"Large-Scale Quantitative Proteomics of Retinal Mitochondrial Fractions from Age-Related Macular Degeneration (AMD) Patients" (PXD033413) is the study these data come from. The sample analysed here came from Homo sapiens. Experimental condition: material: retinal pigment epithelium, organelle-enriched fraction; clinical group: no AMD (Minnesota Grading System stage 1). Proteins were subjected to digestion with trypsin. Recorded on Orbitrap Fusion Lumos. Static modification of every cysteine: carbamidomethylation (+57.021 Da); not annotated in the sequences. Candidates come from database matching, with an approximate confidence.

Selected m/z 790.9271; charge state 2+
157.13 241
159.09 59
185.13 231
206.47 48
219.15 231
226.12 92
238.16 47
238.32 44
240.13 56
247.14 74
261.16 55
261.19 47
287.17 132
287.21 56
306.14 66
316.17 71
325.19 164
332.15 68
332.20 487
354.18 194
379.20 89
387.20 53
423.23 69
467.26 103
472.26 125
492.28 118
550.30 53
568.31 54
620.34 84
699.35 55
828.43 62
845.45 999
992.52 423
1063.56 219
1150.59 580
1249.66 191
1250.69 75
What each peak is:
- a2, 157.13
- b2, 185.13
- internal FV-28, 219.15
- internal PQ, 226.12
- internal FV, 247.14
- internal LF, 261.16
- internal SAF, 306.14
- b3, 332.20
- internal PQQ, 354.18
- y3, 379.20
- y7^2+, 423.23
- internal PQQL, 467.26
- y4, 492.28
- internal PQQLT, 568.31
- y5, 620.34
- internal PQQLTM, 699.35
- y7-17, 828.43
- y7, 845.45
- y8, 992.52
- y9, 1063.56
- y10, 1150.59
- y11, 1249.66
Proposed peptides:
1) ALFVSAFPQQLTMK	0.99
Chemical formula: C74H117N17O19S; Theoretical neutral mass: 1579.8432 Da; Mass error: -2.3 ppm; Backbone bonds with an ion: 9 of 13; Measured neutral mass: 1579.840 Da